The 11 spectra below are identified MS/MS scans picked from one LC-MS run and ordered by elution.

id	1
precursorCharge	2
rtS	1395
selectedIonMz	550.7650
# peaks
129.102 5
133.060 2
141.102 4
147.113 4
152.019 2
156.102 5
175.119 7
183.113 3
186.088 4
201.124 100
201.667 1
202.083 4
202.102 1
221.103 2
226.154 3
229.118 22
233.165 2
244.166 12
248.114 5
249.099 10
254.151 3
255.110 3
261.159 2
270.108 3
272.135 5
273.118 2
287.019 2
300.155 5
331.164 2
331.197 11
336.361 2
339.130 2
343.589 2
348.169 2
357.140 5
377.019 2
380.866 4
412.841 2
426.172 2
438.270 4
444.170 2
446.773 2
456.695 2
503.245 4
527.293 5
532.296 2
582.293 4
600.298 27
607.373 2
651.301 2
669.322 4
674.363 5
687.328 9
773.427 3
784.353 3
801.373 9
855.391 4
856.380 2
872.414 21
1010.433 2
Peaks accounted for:
  129.102 y1-H2O
  147.113 y1
  186.088 internal AN
  201.124 a2
  202.083 internal NS
  226.154 y2-H2O
  229.118 b2
  244.166 y2
  255.110 internal ANS-H2O
  270.108 internal PGD
  273.118 internal ANS
  300.155 b3
  331.197 y3
  357.140 internal SPGD
  503.245 y5
  582.293 y6-H2O
  600.298 y6
  669.322 y7-H2O
  687.328 y7
  784.353 y8-NH3
  801.373 y8
  855.391 y9-NH3
  872.414 y9
Call: DIANSPGDSPK
Estimated confidence: 99%
Modifications: none
Calculated monoisotopic mass: 1099.5146 Da
Neutral mass: 1099.515 Da

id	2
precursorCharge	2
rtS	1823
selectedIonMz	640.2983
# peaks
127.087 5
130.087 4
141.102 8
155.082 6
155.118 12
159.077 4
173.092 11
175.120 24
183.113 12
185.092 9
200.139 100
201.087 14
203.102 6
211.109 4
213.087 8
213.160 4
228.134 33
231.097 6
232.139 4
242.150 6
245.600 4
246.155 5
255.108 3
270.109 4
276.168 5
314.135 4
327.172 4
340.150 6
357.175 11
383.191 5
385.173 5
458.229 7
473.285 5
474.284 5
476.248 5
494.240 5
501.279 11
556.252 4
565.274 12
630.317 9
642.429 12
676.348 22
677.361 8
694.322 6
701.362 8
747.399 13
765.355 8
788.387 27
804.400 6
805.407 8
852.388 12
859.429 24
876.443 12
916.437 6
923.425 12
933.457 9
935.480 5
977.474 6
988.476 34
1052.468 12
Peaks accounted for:
  175.120 y1
  200.139 a2
  211.109 b2-NH3
  228.134 b2
  276.168 y2
  340.150 b3-NH3
  357.175 b3
  494.240 y4
  501.279 y5-CH4SO
  565.274 y5
  630.317 y6-CH4SO
  694.322 y6
  701.362 y7-CH4SO
  765.355 y7
  788.387 y8-CH4SO
  852.388 y8
  859.429 y9-CH4SO
  923.425 y9
  988.476 y10-CH4SO
  1052.468 y10
Call: NIEASAEAAM[Oxidation]TR
Estimated confidence: 99%
Modifications: oxidation on M10
Calculated monoisotopic mass: 1278.5874 Da
Neutral mass: 1278.582 Da

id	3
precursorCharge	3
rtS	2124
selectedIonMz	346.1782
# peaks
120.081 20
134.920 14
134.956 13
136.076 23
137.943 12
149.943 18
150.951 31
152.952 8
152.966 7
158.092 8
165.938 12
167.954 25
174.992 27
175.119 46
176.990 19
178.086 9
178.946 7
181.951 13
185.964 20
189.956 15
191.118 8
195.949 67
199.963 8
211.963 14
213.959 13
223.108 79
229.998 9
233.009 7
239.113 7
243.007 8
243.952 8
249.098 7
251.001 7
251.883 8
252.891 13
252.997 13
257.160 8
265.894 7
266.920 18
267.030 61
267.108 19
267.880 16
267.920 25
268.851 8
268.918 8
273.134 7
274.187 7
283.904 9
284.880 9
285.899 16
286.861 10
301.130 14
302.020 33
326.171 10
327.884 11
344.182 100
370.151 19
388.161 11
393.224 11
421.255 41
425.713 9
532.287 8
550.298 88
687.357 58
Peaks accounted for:
  120.081 Imm-F
  136.076 Imm-Y
  158.092 y1-NH3
  175.119 y1
  257.160 y2-NH3
  274.187 y2
  344.182 y5++
  370.151 internal SYH-H2O
  388.161 internal SYH
  421.255 y3
  425.713 y6++
  532.287 y4-H2O
  550.298 y4
  687.357 y5
Call: VSYHEFVR
Estimated confidence: 99%
Modifications: none
Calculated monoisotopic mass: 1035.5138 Da
Neutral mass: 1035.513 Da

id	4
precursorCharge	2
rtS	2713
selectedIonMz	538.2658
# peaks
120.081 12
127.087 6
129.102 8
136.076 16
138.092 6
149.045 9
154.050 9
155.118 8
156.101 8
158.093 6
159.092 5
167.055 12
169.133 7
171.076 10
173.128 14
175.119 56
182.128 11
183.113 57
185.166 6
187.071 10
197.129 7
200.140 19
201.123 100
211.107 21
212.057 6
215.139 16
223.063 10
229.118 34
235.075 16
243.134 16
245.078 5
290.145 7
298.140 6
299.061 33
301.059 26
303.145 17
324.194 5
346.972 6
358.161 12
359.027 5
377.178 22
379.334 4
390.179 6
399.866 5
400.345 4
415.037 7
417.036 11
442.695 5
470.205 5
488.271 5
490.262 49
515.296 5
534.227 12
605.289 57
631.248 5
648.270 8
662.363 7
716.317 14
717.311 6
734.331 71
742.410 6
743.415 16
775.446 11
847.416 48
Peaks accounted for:
  158.093 y1-NH3
  175.119 y1
  201.123 a2
  211.107 b2-H2O
  215.139 internal IE-CO
  229.118 b2
  243.134 internal IE
  245.078 internal ED
  290.145 y2
  303.145 y5++
  324.194 b3-H2O
  358.161 internal IED
  377.178 y3
  490.262 y4
  605.289 y5
  716.317 y6-H2O
  717.311 y6-NH3
  734.331 y6
  847.416 y7
Call: EVIEDLSDR
Estimated confidence: 99%
Modifications: none
Calculated monoisotopic mass: 1074.5193 Da
Neutral mass: 1074.517 Da

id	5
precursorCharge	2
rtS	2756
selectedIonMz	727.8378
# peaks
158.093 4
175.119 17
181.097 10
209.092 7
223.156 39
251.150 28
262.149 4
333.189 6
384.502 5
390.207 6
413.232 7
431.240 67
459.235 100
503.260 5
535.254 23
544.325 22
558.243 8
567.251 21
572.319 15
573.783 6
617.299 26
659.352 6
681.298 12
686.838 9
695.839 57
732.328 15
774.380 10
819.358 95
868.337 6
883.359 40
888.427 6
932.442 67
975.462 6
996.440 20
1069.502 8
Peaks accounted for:
  158.093 y1-NH3
  175.119 y1
  181.097 a2
  209.092 b2
  262.149 y2
  333.189 y3
  431.240 a4
  459.235 b4
  503.260 y5-CH4SO
  544.325 a5
  558.243 y10-H2O++
  567.251 y5
  572.319 b5
  617.299 y6-CH4SO
  659.352 b6
  681.298 y6
  695.839 precursor-CH4SO++
  732.328 y7-CH4SO
  774.380 b7
  819.358 y8-CH4SO
  883.359 y8
  888.427 b8
  932.442 y9-CH4SO
  975.462 b9
  996.440 y9
  1069.502 y10-CH4SO
Call: [Gln->pyro-Glu]-QPLHLSDNSM[Oxidation]ASR
Estimated confidence: 99%
Modifications: cyclisation to pyroglutamate on the N-terminus and oxidation on M10
Calculated monoisotopic mass: 1453.6620 Da
Neutral mass: 1453.661 Da

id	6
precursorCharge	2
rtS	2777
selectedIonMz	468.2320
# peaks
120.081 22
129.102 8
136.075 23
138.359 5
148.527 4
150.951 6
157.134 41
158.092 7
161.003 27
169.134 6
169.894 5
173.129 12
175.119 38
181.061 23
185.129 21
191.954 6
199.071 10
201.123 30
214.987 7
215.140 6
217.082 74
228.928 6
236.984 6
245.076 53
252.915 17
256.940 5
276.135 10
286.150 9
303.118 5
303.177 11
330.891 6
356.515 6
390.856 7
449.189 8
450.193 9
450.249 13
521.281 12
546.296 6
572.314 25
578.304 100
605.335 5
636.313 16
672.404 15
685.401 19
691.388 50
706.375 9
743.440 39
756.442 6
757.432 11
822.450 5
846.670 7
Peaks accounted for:
  120.081 Imm-F
  158.092 y1-NH3
  175.119 y1
  217.082 a2
  245.076 b2
  276.135 internal FQ
  286.150 y2-NH3
  303.177 y2
  450.249 y3
  521.281 y4
  578.304 y5
  691.388 y6
Call: DELGAFQR
Estimated confidence: 99%
Modifications: none
Calculated monoisotopic mass: 934.4508 Da
Neutral mass: 934.449 Da

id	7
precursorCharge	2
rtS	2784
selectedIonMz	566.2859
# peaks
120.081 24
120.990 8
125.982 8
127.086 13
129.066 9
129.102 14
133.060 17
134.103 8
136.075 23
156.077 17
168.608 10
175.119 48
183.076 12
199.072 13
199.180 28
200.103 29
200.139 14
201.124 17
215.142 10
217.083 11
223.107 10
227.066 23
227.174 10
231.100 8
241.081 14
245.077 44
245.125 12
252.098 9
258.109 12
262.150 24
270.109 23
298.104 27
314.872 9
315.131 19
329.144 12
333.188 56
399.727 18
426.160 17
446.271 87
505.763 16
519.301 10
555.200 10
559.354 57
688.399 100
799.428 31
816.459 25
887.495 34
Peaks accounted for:
  175.119 y1
  199.180 internal IL-CO
  200.103 internal AQ
  217.083 a2
  227.066 b2-H2O
  227.174 internal IL
  245.077 b2
  245.125 y2-NH3
  258.109 internal QE
  262.150 y2
  298.104 b3-H2O
  315.131 internal DAQ
  329.144 internal AQE
  333.188 y3
  399.727 y7-H2O++
  426.160 b4-H2O
  446.271 y4
  555.200 b5-H2O
  559.354 y5
  688.399 y6
  799.428 y7-NH3
  816.459 y7
  887.495 y8
Call: EDAQEILASR
Estimated confidence: 99%
Modifications: none
Calculated monoisotopic mass: 1130.5568 Da
Neutral mass: 1130.557 Da

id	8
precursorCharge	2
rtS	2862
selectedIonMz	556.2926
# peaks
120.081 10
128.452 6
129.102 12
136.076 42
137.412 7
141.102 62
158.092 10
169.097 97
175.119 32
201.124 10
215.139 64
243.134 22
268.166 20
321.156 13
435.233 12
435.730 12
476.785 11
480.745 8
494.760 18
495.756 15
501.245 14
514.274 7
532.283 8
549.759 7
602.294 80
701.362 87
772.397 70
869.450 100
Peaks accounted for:
  136.076 Imm-Y
  141.102 internal PA-CO
  158.092 y1-NH3
  169.097 internal PA
  175.119 y1
  201.124 internal VT
  215.139 a2
  243.134 b2
  268.166 internal PAV
  321.156 y2-NH3
  435.233 y7++
  501.245 y3
  602.294 y4
  701.362 y5
  772.397 y6
  869.450 y7
Call: LEPAVTYYR
Estimated confidence: 99%
Modifications: none
Calculated monoisotopic mass: 1110.5710 Da
Neutral mass: 1110.571 Da

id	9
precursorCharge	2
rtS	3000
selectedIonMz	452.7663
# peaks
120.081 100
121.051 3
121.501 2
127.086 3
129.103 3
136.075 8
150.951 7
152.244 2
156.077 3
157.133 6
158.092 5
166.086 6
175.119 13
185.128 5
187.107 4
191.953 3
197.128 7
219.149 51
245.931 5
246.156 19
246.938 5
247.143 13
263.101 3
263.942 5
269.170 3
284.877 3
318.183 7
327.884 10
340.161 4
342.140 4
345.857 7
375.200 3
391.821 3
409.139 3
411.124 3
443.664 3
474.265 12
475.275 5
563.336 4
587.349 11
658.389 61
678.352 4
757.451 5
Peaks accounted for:
  120.081 Imm-F
  157.133 internal AI-CO
  158.092 y1-NH3
  175.119 y1
  185.128 internal AI
  219.149 a2
  246.156 y2
  247.143 b2
  318.183 b3
  375.200 y3
  474.265 y4
  587.349 y5
  658.389 y6
  757.451 y7
Call: FVAIVEAR
Estimated confidence: 99%
Modifications: none
Calculated monoisotopic mass: 903.5178 Da
Neutral mass: 903.518 Da

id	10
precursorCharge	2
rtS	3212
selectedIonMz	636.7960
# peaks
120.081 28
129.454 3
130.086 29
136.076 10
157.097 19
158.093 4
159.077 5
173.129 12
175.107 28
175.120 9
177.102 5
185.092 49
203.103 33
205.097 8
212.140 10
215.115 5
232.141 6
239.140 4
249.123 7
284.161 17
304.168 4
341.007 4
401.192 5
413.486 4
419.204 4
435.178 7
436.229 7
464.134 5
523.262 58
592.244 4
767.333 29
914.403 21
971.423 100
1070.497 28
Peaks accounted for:
  120.081 Imm-F
  157.097 internal VG
  158.093 y1-NH3
  175.107 a2
  175.120 y1
  177.102 internal GF-CO
  185.092 b2-H2O
  203.103 b2
  205.097 internal GF
  215.115 y2-NH3
  232.141 y2
  284.161 b3-H2O
  304.168 internal VGF
  419.204 y4-NH3
  436.229 y4
  523.262 y5
  767.333 y7
  914.403 y8
  971.423 y9
  1070.497 y10
Call: TTVGFEDSGFGR
Estimated confidence: 99%
Modifications: none
Calculated monoisotopic mass: 1271.5782 Da
Neutral mass: 1271.577 Da

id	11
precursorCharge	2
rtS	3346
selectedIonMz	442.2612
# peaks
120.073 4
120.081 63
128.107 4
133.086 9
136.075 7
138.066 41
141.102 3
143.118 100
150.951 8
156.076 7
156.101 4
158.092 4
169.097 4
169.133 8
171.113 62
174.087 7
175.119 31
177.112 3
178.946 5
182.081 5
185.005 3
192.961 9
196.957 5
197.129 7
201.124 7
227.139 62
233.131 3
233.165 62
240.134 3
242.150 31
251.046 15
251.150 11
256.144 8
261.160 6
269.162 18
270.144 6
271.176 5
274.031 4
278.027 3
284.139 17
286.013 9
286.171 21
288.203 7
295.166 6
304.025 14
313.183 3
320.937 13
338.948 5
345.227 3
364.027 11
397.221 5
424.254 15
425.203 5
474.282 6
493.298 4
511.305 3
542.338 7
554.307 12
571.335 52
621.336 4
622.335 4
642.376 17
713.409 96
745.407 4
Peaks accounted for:
  141.102 internal AP-CO
  143.118 a2
  158.092 y1-NH3
  169.097 internal AP
  171.113 b2
  175.119 y1
  240.134 internal AAP
  242.150 b3
  256.144 internal PW-CO
  271.176 y2-NH3
  284.139 internal PW
  286.171 y4++
  288.203 y2
  397.221 internal PWL
  474.282 y3
  554.307 y4-NH3
  571.335 y4
  642.376 y5
  713.409 y6
Call: AVAAPWLR
Estimated confidence: 99%
Modifications: none
Calculated monoisotopic mass: 882.5076 Da
Neutral mass: 882.508 Da

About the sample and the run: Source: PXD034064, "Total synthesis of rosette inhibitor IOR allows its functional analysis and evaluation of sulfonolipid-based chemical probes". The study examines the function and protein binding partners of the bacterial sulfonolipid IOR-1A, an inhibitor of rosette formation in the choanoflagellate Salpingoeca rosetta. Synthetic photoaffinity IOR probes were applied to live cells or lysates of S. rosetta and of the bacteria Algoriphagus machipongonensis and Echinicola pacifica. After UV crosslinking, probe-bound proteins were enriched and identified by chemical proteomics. Digest: trypsin.